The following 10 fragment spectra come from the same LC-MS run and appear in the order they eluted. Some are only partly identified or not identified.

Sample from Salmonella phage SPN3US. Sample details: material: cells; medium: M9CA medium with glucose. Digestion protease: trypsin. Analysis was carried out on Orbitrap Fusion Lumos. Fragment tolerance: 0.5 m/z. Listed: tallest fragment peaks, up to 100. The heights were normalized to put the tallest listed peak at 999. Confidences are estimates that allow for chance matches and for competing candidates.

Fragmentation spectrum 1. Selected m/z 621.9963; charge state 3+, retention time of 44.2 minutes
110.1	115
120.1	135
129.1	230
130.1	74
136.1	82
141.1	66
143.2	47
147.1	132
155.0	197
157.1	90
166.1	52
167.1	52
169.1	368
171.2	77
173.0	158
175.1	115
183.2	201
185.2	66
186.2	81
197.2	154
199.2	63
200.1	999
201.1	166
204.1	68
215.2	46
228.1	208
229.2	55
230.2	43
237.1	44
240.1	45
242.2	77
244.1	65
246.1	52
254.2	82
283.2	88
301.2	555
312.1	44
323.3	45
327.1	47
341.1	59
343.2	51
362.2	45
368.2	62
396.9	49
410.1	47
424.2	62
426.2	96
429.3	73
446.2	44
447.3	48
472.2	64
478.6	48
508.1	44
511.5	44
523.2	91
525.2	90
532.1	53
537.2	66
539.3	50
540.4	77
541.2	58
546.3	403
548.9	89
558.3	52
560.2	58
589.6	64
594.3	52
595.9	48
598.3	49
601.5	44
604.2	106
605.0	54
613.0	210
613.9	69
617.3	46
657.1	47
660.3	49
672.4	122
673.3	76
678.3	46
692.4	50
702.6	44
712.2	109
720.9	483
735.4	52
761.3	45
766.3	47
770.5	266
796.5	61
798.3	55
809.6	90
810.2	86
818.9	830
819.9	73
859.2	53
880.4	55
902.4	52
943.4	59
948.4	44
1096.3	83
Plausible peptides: {"NIPVGSTVH(cam)NVEMKPGK": "75%"}
Peak annotations: 129.1 y1-H2O; 147.1 y1; 186.2 y2-H2O; 200.1 a2; 204.1 y2; 228.1 b2; 283.2 y3-H2O; 301.2 y3; 424.2 b4; 429.3 y4; 546.3 y15^3+; 548.9 y9^2+; 560.2 y5; 598.3 y10^2+; 672.4 y6-NH3; 692.4 y12^2+; 720.9 y13^2+; 770.5 y14^2+ or y7-H2O; 818.9 y15^2+; 902.4 y8; 1096.3 y9

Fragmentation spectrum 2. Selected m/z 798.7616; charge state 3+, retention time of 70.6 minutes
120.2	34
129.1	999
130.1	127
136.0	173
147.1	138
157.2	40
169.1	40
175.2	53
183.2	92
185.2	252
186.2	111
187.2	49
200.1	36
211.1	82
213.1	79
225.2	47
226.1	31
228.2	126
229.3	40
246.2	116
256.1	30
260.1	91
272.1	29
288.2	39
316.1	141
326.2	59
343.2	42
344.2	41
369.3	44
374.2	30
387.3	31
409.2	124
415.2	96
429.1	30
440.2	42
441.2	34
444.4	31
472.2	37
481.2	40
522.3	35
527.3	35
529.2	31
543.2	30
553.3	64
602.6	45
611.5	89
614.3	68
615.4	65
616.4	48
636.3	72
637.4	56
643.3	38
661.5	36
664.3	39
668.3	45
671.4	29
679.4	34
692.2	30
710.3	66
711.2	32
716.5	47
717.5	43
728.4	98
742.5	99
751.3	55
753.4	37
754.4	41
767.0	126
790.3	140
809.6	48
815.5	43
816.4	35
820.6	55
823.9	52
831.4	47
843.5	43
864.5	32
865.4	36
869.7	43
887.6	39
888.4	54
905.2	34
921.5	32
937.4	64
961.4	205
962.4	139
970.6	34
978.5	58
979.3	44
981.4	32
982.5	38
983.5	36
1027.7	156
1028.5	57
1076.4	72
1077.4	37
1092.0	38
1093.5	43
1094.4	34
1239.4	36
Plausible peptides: {"LVKPW(diox)VGGYTGKDPLDNIYVK": "85%"}
Error: -0.1 ppm
Peak annotations: 129.1 y1-H2O; 136.0 imm(Y); 147.1 y1; 185.2 a2; 213.1 b2; 228.2 y2-H2O; 246.2 y2; 409.2 y3; 522.3 y4; 636.3 y5; 728.4 y19^3+; 751.3 y6; 864.5 y7; 961.4 y8; 962.4 y8 isotope; 1027.7 y18^2+

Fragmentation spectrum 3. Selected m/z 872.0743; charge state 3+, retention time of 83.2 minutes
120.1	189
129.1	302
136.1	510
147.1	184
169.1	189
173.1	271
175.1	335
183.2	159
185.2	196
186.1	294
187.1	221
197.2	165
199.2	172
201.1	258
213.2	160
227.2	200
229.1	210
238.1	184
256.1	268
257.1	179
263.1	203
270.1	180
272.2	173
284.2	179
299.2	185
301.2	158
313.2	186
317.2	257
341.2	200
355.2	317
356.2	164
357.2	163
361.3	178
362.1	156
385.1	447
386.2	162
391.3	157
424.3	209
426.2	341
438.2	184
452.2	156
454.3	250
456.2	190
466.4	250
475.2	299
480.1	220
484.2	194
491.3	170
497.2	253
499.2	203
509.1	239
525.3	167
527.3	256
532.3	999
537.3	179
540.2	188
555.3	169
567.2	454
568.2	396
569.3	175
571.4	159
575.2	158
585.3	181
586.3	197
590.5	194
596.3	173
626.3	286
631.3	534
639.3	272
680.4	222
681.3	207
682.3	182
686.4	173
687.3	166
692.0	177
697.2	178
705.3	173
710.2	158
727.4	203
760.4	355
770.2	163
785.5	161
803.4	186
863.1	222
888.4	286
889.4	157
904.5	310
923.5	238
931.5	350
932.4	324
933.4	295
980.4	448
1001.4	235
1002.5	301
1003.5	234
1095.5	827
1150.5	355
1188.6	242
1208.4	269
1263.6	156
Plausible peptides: {"TAPEGAVANAYDM(ox)VIN(deam)GYEVGGGSVR": "99%"}
Error: -0.2 ppm
Peak annotations: 136.1 imm(Y); 173.1 b2; 175.1 y1; 238.1 y5^2+; 270.1 b3; 361.3 y3; 438.2 b5-H2O; 456.2 b5; 475.2 y5; 499.2 a6; 527.3 b6; 532.3 y6; 626.3 b7; 631.3 y7; 697.2 b8; 760.4 y8; 785.5 y15^2+; 923.5 y9; 980.4 y10; 1095.5 y11; 1208.4 y12

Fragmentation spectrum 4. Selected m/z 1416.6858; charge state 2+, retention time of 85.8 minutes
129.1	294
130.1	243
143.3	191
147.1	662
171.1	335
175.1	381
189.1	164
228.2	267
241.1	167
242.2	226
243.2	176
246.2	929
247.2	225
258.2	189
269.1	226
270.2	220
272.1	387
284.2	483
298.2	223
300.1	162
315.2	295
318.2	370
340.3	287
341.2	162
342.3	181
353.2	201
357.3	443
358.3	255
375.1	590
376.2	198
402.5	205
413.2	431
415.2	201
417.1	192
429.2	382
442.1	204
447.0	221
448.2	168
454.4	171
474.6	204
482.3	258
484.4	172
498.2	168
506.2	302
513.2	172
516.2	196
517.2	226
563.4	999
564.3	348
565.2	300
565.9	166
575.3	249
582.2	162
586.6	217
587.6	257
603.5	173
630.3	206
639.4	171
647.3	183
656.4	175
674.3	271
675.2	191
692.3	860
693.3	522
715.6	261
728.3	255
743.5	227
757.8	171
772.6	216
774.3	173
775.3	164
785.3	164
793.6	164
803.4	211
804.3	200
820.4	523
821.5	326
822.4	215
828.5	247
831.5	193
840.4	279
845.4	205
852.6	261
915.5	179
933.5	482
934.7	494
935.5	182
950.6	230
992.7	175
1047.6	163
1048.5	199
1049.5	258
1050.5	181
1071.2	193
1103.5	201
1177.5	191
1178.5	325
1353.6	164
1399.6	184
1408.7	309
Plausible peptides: {"AVIESENSAERDQLLEN(deam)LQEGMEVK": "85%"}
Error: +2.7 ppm
Peak annotations: 129.1 y1-H2O; 147.1 y1; 171.1 b2; 228.2 y2-H2O; 246.2 y2; 284.2 b3; 375.1 y3; 376.2 y3 isotope; 413.2 b4; 482.3 b5-H2O; 506.2 y4; 563.4 y5; 564.3 y5 isotope; 674.3 y6-H2O; 692.3 y6; 743.5 b7; 803.4 y7-NH3; 820.4 y7; 821.5 y7 isotope; 915.5 y8-H2O; 933.5 y8; 1048.5 y9; 1177.5 y10

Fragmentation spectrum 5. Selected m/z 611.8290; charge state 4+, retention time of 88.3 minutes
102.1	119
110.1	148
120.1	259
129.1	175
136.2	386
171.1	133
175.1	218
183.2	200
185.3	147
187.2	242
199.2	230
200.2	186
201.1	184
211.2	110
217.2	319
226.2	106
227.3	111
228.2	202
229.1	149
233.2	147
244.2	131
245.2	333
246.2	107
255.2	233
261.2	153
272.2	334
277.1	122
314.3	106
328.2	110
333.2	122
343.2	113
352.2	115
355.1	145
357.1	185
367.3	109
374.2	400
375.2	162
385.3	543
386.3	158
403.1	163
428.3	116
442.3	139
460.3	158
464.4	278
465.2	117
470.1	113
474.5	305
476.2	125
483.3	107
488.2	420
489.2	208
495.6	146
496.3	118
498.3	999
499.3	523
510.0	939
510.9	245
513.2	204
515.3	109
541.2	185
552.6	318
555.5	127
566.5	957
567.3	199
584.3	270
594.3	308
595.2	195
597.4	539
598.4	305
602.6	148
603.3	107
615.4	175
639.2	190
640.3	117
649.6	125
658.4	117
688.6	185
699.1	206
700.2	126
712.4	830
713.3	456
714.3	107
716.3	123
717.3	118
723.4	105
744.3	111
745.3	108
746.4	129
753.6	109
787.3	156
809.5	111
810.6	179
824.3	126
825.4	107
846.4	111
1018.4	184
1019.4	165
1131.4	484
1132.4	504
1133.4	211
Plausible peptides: {"TLHLAHNC(cam)AIPFENLDVLLPR with an M+1 precursor": "98%"}
Peak annotations: 110.1 imm(H); 120.1 imm(F); 175.1 y1; 187.2 a2; 233.2 b4^2+; 255.2 y2-NH3; 272.2 y2; 352.2 b3; 367.3 y3-H2O; 385.3 y3; 386.3 y3 isotope; 474.5 b8^2+; 498.3 y4; 510.0 b9^2+; 566.5 b10^2+; 597.4 y5; 688.6 b12^2+; 712.4 y6; 713.3 y6 isotope; 1018.4 b9; 1131.4 b10

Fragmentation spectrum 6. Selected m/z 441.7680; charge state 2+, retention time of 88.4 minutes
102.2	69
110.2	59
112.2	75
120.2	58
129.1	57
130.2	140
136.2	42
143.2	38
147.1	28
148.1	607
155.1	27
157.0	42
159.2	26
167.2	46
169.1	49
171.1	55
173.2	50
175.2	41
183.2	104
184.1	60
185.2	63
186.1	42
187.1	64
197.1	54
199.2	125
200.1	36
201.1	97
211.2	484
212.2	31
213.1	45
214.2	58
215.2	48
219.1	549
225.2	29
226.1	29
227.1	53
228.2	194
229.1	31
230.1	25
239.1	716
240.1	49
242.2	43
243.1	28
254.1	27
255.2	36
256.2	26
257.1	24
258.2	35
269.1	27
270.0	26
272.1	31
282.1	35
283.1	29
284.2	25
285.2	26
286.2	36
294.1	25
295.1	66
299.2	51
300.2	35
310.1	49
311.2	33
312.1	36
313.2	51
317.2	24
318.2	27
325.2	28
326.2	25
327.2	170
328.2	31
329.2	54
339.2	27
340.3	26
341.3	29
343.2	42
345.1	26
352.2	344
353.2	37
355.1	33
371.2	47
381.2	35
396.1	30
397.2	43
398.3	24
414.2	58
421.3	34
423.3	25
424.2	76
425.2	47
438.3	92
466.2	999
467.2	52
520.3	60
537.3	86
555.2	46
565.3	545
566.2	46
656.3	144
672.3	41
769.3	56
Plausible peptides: {"(+26)-VIINVVAE": "90%"}
Error: -0.9 ppm
Peak annotations: 148.1 y1; 201.1 y2-H2O; 211.2 a2; 219.1 y2; 239.1 b2; 352.2 b3; 353.2 b3 isotope; 438.3 a4; 466.2 b4; 467.2 b4 isotope; 537.3 a5; 565.3 b5; 566.2 b5 isotope

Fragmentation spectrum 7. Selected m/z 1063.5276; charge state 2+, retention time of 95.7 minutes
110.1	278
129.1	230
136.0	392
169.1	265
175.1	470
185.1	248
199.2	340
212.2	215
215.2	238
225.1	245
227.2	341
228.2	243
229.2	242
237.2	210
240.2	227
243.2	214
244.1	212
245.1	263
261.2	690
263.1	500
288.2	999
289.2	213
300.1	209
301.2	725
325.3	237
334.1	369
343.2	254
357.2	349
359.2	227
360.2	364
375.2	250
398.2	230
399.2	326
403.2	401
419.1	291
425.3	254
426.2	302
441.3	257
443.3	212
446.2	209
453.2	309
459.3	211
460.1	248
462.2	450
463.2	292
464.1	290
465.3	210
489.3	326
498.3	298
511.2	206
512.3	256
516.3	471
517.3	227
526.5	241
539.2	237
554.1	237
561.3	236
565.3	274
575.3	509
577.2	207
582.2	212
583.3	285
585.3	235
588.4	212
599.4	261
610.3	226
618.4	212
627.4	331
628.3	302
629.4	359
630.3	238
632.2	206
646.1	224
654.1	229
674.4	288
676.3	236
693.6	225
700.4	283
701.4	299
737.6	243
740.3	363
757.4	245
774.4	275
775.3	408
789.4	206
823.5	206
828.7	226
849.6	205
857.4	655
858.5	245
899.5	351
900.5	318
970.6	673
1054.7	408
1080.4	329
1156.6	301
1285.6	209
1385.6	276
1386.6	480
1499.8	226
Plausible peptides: {"DGQYYLTEQQ(deam)AQAILDLR": "60%", "DGQYYLTEQ(deam)QAQAILDLR": "35%"}
The doubt is over which residue is modified.
Peak annotations under the best match: 136.0 imm(Y); 175.1 y1; 288.2 y2; 301.2 b3; 403.2 y3; 446.2 b4-H2O; 498.3 y4-H2O; 516.3 y4; 610.3 b5-NH3; 627.4 b5; 629.4 y5; 700.4 y6; 740.3 b6; 899.5 y8; 970.6 b8; 1054.7 parent-H2O^2+; 1156.6 y10; 1285.6 y11; 1386.6 y12; 1499.8 y13

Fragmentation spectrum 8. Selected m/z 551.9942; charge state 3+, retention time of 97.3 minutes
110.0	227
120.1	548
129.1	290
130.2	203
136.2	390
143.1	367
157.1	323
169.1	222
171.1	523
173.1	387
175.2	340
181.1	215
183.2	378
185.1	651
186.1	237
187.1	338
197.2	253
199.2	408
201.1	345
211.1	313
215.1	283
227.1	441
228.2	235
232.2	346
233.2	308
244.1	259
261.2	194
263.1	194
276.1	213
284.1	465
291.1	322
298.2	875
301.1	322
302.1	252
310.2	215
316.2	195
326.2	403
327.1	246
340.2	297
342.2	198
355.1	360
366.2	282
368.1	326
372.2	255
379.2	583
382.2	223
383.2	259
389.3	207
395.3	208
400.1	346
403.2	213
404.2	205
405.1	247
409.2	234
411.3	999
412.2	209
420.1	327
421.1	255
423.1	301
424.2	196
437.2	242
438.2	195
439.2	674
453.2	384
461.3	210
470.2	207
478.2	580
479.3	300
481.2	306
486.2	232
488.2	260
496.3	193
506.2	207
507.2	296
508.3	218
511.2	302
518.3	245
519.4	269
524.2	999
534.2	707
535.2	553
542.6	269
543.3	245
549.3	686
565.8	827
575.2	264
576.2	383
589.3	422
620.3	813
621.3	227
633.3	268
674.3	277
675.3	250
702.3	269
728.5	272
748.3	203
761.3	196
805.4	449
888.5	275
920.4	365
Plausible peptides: {"IALLLPLN(deam)GQAAVFGR": "90%"}
Error: -0.4 ppm
Peak annotations: 120.1 imm(F); 157.1 a2 or y1-H2O; 175.2 y1; 185.1 b2; 215.1 y2-NH3; 232.2 y2; 298.2 b3; 379.2 y3; 403.2 y8^2+; 411.3 b4; 412.2 b4 isotope; 478.2 y4; 518.3 b10^2+; 549.3 y5; 565.8 y11^2+; 620.3 y6; 621.3 y6 isotope; 748.3 y7; 805.4 y8; 920.4 y9

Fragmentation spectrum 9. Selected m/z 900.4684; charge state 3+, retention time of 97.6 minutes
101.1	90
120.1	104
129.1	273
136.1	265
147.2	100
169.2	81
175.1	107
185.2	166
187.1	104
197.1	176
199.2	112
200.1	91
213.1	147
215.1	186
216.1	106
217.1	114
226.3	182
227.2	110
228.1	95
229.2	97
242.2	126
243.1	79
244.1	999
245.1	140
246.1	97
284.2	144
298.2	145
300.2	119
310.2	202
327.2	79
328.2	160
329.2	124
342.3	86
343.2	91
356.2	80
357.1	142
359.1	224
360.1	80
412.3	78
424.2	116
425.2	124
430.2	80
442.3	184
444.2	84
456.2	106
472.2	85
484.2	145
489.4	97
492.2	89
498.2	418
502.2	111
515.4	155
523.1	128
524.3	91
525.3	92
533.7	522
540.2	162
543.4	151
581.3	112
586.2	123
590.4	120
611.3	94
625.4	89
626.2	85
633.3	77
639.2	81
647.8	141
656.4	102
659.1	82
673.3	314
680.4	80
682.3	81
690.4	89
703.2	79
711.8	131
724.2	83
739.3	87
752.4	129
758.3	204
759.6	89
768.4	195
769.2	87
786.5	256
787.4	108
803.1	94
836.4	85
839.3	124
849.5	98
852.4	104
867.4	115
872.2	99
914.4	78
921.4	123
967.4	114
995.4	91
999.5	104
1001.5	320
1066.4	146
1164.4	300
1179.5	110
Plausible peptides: {"(+26)-STLKPEGQQALDQLYSQLSNLDPK": "80%"}
Peak annotations: 129.1 y1-H2O; 136.1 imm(Y); 147.2 y1; 197.1 b2-H2O; 215.1 b2; 244.1 y2; 300.2 a3; 328.2 b3; 359.1 y3; 360.1 y3 isotope; 456.2 b4; 472.2 y4; 498.2 b9^2+; 533.7 b10^2+; 586.2 y5; 590.4 b11^2+; 647.8 b12^2+; 673.3 y6; 682.3 b6; 711.8 b13^2+; 739.3 b7; 768.4 b14^2+ or y7-H2O; 786.5 y7; 787.4 y7 isotope; 867.4 b8; 914.4 y8; 995.4 b9; 1001.5 y9; 1179.5 b11

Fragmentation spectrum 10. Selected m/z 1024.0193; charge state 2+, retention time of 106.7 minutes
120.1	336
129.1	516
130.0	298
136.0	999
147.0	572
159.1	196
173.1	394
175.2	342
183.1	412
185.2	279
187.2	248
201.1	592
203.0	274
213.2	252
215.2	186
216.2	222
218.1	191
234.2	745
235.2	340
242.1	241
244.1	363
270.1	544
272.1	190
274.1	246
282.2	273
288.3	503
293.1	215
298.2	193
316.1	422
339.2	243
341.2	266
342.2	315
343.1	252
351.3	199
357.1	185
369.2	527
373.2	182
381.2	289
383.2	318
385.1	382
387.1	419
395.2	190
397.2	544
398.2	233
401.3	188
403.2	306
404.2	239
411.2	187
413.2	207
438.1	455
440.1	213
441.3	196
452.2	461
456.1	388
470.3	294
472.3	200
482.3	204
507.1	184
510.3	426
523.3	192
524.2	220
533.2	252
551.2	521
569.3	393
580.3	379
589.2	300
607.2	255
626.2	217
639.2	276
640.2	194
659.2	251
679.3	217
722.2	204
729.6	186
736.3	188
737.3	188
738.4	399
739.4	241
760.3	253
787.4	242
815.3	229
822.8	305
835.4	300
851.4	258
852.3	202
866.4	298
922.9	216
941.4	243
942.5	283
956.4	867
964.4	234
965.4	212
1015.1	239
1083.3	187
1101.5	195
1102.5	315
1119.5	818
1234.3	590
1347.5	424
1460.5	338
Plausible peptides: {"SDLSADIN(deam)EHLIVELYSK": "95%"}
Error: +4.1 ppm
Peak annotations: 129.1 y1-H2O; 136.0 imm(Y); 147.0 y1; 175.2 a2; 203.0 b2; 216.2 y2-H2O; 234.2 y2; 288.3 a3; 298.2 b3-H2O; 316.1 b3; 385.1 b4-H2O; 397.2 y3; 403.2 b4; 456.1 b5-H2O; 510.3 y4; 551.2 y9^2+; 589.2 b6; 639.2 y5; 738.4 y6; 739.4 y6 isotope; 787.4 y13^2+; 851.4 y7; 866.4 y15^2+; 922.9 y16^2+; 1015.1 parent-H2O^2+